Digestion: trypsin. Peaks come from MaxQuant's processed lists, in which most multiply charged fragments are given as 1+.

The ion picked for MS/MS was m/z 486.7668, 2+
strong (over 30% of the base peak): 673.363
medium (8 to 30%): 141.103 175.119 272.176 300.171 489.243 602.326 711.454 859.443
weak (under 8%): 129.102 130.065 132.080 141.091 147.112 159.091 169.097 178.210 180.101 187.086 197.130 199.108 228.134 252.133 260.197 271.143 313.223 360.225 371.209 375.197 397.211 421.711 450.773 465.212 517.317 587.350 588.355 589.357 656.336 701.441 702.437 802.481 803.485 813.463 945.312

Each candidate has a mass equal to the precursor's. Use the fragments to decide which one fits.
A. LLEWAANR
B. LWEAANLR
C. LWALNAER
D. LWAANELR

Answer: C

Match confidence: 99%
Ions assigned: 175.119: y1 | 375.197: y3 | 489.243: y4 | 602.326: y5 | 673.363: y6 | 859.443: y7 | 300.171: b2 | 371.209: b3 | 656.336: y6-NH3 | 421.711: y7-NH3 2+ | 272.176: a2 | 228.134: int. LN | 159.091: imm. W